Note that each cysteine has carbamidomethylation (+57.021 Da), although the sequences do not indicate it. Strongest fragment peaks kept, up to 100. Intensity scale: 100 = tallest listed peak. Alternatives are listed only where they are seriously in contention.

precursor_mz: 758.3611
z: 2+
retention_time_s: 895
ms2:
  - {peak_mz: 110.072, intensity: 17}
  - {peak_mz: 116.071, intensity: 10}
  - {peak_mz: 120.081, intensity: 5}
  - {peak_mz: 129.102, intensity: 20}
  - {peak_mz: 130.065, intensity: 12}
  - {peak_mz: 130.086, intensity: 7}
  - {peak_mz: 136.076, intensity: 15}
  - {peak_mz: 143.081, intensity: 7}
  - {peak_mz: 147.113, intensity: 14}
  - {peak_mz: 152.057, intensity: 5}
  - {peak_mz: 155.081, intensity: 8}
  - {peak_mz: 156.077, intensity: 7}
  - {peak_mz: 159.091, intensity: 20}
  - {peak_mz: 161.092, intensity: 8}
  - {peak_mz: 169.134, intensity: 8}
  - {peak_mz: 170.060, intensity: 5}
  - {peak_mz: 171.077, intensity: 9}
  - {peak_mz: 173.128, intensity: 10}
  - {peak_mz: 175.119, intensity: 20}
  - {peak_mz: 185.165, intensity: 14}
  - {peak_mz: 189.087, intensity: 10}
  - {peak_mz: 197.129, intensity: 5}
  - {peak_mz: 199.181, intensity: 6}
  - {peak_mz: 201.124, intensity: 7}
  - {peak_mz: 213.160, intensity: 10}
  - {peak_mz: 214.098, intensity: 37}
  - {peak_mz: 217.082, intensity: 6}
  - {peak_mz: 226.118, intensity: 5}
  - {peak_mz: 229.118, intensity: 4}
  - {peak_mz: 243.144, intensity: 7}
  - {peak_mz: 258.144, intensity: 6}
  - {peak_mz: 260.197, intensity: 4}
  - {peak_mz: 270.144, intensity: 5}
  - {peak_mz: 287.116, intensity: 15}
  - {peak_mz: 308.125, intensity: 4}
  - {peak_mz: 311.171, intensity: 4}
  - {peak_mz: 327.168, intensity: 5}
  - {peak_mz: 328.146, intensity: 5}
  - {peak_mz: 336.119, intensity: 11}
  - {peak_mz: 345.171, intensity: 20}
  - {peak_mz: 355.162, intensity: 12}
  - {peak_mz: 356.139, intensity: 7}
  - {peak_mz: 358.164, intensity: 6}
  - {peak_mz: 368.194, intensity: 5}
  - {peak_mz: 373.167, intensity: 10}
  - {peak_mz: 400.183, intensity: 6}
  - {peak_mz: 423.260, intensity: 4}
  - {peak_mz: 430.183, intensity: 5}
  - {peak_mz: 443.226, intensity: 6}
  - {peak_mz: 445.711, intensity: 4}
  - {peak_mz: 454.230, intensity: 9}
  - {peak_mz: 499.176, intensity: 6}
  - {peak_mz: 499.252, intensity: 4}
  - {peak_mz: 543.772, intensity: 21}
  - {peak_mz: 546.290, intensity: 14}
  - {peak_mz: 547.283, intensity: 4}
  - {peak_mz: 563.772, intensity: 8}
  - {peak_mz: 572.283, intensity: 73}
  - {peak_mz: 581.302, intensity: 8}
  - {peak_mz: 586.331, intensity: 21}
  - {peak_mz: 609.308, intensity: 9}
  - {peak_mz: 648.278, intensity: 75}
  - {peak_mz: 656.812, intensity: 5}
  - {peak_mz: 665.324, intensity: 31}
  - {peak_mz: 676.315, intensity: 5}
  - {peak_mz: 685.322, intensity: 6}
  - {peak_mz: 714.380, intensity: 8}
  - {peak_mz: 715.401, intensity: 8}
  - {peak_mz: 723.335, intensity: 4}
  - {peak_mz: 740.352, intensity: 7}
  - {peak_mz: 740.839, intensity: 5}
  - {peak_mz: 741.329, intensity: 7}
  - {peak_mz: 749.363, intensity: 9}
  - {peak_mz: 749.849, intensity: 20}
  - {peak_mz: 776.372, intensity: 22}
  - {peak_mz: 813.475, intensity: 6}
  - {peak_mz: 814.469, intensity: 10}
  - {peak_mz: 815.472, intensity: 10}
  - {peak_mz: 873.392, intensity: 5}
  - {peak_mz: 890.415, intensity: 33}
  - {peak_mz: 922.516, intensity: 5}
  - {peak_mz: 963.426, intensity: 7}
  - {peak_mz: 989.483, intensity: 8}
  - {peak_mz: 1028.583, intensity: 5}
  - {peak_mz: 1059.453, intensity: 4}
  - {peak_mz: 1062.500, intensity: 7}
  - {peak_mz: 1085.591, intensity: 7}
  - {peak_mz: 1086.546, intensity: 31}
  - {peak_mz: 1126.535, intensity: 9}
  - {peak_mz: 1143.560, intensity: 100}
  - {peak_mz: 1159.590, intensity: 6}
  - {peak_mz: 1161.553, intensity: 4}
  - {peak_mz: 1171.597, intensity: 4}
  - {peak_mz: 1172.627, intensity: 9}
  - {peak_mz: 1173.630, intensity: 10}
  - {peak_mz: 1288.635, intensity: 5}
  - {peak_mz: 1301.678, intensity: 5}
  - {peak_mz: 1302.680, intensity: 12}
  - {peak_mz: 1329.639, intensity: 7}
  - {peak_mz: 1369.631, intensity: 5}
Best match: WWGPVNKPCSER
Assignment confidence: very strong
Runners-up: n/a
Molecular formula: C68H98N20O18S
Calculated mass: 1514.7089 Da
Mass error: -0.8 ppm
Explained intensity: 51%
Peptide ends: one end was not made by the enzyme
Order taken from the database: P8-E11
Interpreted peaks:
int(GP)	155.081
Imm-W	159.091
int(PV-CO)	169.134
y1+	175.119
int(SE-CO)	189.087
int(PV)	197.129
int(SE)	217.082
int(NK)	243.144
int(PVN)	311.171
a2+	345.171
int(GPVN)	368.194
b2+	373.167
b3+	430.183
y7++	445.711
y9++	543.772
y10-NH3++	563.772
y10++	572.283
y5+	648.278
y11-NH3++	656.812
y11++	665.324
b6+	740.352
parent-H2O++	749.363
parent-NH3++	749.849
y6+	776.372
y7-NH3+	873.392
y7+	890.415
y8+	989.483
y9+	1086.546
y10-NH3+	1126.535
y10+	1143.560
y11+	1329.639

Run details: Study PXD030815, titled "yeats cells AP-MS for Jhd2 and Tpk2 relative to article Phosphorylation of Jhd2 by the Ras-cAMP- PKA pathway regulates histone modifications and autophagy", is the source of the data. Sample origin: Saccharomyces cerevisiae. The sample: material: affinity-purified protein complexes from cell lysate; medium: YPD rich medium; time: grown to OD600 1.0; extract: anti-FLAG or IgG bead affinity purification, on-bead trypsin digest. Protease used: trypsin. For these measurements the instrument was Q Exactive HF and fragmentation was done by HCD.